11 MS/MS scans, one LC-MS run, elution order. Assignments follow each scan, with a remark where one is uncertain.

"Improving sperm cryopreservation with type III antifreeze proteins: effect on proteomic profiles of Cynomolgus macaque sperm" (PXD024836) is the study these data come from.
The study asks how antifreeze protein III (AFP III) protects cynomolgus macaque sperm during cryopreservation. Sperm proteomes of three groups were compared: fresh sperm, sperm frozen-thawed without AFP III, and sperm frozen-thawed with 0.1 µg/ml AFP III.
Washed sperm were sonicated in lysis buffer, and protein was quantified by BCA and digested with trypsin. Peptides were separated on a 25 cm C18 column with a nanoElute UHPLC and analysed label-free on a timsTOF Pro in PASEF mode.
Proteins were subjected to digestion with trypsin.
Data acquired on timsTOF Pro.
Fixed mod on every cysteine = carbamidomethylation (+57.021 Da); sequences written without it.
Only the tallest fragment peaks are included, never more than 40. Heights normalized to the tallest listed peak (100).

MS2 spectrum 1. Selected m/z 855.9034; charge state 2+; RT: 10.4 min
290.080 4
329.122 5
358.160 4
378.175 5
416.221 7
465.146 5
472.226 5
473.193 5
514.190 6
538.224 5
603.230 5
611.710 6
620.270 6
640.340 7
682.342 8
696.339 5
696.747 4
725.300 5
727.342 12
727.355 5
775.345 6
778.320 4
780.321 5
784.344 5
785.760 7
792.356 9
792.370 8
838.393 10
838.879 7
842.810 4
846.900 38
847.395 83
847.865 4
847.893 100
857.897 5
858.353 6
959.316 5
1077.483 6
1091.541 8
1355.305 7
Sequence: QEFSGAHNTVNIEHK
Assignment confidence: doubtful, 35%
Other possibilities: none found
Observed mass: 1709.792 Da
Annotated peaks:
603.230 → b6-NH3
620.270 → b6
640.340 → y5
727.355 → y13 2+
846.900 → precursor-H2O 2+
847.395 → precursor-NH3 2+
847.893 → precursor-NH3 2+ isotope
1091.541 → y9

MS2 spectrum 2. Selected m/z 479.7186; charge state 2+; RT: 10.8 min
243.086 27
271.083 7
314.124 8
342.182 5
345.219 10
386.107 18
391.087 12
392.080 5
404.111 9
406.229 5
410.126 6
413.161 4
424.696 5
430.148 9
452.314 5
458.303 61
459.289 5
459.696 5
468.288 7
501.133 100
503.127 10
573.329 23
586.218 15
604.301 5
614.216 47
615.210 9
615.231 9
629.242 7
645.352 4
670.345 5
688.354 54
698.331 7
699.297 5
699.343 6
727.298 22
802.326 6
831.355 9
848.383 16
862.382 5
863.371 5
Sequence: no reliable match
Observed mass: 957.423 Da

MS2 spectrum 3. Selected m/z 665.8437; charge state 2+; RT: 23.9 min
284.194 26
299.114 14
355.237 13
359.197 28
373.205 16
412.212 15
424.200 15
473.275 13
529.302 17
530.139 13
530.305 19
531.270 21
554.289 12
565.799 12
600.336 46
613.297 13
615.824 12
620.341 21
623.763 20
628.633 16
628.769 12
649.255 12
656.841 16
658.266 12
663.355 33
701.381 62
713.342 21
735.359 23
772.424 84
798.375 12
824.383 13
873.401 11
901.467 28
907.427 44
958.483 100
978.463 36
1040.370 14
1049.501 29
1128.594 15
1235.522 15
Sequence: TTGLGEATAGLPSR
Assignment confidence: confident, 99%
Other possibilities: none found
Modified residues: none
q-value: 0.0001
Observed mass: 1329.673 Da
Annotated peaks:
359.197 → y3
373.205 → b4
412.212 → b5-H2O
529.302 → y5
600.336 → y6
656.841 → precursor-H2O 2+
701.381 → y7
713.342 → b8-H2O
772.424 → y8
901.467 → y9
958.483 → y10
1128.594 → y12

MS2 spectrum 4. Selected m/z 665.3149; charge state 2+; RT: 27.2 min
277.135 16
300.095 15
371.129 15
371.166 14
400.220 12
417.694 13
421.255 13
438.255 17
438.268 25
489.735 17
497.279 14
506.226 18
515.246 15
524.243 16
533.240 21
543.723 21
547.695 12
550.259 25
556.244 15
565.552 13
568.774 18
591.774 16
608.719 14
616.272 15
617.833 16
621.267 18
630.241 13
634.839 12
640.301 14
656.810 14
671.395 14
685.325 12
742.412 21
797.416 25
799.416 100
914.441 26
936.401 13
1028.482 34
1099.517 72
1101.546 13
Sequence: VMANDPNYLHR
Assignment confidence: fairly confident, 85%
Other possibilities: none found
Modified residues: none
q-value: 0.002
Observed mass: 1328.615 Da
Annotated peaks:
506.226 → y8-NH3 2+
550.259 → y9 2+
656.810 → precursor-NH3 2+
799.416 → y6
914.441 → y7
1028.482 → y8
1099.517 → y9

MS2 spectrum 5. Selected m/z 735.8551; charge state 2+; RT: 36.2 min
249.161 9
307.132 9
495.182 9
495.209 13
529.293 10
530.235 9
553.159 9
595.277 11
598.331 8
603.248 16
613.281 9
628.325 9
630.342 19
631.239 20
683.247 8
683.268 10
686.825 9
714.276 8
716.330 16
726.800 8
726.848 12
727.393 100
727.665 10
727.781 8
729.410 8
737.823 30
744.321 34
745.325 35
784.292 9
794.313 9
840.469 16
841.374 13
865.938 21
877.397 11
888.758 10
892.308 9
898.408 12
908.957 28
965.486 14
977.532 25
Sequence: TDYNHLPTGPLDK
Assignment confidence: fairly confident, 90%
Other possibilities: none found
Modified residues: none
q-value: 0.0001
Observed mass: 1469.696 Da
Annotated peaks:
529.293 → y5
603.248 → a5
630.342 → y6
631.239 → b5
716.330 → a6
726.848 → precursor-H2O 2+
727.393 → y7
744.321 → b6
840.469 → y8
841.374 → b7
977.532 → y9

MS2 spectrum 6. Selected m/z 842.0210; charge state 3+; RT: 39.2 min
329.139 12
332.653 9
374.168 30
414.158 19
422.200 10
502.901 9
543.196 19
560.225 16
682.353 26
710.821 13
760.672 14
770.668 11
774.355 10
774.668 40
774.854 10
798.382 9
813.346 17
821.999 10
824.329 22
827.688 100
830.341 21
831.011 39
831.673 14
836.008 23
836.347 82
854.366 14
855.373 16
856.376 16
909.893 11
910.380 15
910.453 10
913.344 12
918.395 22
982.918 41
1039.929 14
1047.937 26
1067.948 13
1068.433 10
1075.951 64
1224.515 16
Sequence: SDK[+43.0058]GEEQCQDHQELDFISGMK
Assignment confidence: doubtful, 35%
Other possibilities: [+43.0058]-SDKGEEQCQDHQELDFISGMK (doubtful, 5%)
These differ only in where the modification sits.
Observed mass: 2523.041 Da
Annotated peaks, assuming the first:
374.168 → b3
414.158 → b4-NH3
422.200 → y4
543.196 → b5-NH3
560.225 → b5
682.353 → y6
774.355 → y13 2+
774.668 → y19 3+
774.854 → y13 2+ isotope
836.008 → precursor-H2O 3+
836.347 → precursor-NH3 3+
854.366 → y14 2+
909.893 → y15-NH3 2+
910.453 → y8
913.344 → b15-NH3 2+
918.395 → y15 2+
982.918 → y16 2+
1075.951 → y18 2+

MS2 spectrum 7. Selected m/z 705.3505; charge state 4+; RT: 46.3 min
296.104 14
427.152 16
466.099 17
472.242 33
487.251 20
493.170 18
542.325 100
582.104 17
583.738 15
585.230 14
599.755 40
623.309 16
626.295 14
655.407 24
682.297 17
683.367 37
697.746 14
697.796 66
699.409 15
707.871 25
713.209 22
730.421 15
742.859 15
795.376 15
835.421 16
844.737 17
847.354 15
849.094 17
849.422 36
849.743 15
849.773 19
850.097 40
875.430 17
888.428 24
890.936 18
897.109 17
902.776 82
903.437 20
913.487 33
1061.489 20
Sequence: LCYSSDHEK[+43.0058]LKPQYLEELPGQLK
Assignment confidence: doubtful, 20%
Other possibilities: [+43.0058]-LCYSSDHEKLKPQYLEELPGQLK (doubtful, 10%); LCYSSDHEKLK[+43.0058]PQYLEELPGQLK (doubtful, 10%)
These differ only in where the modification sits.
Observed mass: 2817.373 Da
Annotated peaks, assuming the first:
427.152 → SSDH internal
542.325 → y5
655.407 → y6
707.871 → y12 2+
849.094 → y21 3+
849.422 → y21 3+ isotope
913.487 → y8

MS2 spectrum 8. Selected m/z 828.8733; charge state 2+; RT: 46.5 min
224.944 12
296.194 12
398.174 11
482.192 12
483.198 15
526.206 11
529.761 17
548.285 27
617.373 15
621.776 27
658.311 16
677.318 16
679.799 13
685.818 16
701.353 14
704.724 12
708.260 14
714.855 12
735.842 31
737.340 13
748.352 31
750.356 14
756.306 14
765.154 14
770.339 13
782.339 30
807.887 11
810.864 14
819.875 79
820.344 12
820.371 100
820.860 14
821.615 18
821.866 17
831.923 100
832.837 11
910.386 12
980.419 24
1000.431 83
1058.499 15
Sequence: EGLDEIDHAEMELR
Assignment confidence: fairly confident, 85%
Other possibilities: none found
Modified residues: none
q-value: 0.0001
Observed mass: 1655.732 Da
Annotated peaks:
526.206 → b5-H2O
548.285 → y4
621.776 → y10 2+
677.318 → y5
735.842 → y12 2+
748.352 → y6
819.875 → precursor-H2O 2+
820.371 → precursor-NH3 2+
980.419 → b9
1000.431 → y8

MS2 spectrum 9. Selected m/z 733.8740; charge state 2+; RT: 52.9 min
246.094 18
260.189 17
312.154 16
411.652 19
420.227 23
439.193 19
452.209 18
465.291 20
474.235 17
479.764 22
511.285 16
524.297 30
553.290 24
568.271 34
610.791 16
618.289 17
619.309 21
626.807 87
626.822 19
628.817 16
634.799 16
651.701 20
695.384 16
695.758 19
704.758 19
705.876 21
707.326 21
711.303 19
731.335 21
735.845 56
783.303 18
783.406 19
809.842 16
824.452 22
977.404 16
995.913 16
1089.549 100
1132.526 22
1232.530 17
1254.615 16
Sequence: no reliable match
Observed mass: 1465.733 Da

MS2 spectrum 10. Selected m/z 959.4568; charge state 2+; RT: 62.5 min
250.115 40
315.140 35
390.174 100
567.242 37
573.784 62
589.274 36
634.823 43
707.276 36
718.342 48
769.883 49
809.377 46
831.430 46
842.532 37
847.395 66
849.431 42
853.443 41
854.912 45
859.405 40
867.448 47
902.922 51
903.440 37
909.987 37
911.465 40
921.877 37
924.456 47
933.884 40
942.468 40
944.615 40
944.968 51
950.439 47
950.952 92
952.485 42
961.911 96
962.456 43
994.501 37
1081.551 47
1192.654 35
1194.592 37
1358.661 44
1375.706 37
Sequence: NFQGNYISYIDGNVWK
Assignment confidence: leaning, 70%
Other possibilities: NFQGNYISYLDGNVWK (doubtful, 5%)
The sequence fits with Ile and with Leu.
Observed mass: 1916.899 Da
Annotated peaks, assuming the first:
390.174 → b3
707.276 → b6-NH3
718.342 → y6
831.430 → y7
950.439 → precursor-H2O 2+
950.952 → precursor-NH3 2+
994.501 → y8
1081.551 → y9
1194.592 → y10

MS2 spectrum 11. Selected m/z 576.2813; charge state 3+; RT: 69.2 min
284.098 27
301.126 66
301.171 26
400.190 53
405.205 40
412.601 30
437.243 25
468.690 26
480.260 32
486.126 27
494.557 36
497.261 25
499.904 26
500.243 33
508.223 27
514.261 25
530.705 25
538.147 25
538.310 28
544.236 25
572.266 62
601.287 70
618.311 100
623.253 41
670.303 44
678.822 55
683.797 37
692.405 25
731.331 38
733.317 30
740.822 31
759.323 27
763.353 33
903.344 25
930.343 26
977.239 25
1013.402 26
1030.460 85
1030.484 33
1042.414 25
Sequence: AIWNVIN[-17.0265]WENVTER
Assignment confidence: doubtful, 30%
Other possibilities: AIWNVINWEN[-17.0265]VTER (doubtful, 10%)
These differ only in where the modification sits.
Observed mass: 1725.822 Da
Annotated peaks, assuming the first:
400.190 → WNV internal
405.205 → y3
572.266 → y9 2+
601.287 → y5-NH3
618.311 → y5
670.303 → y11-NH3 2+
678.822 → y11 2+
763.353 → y12-NH3 2+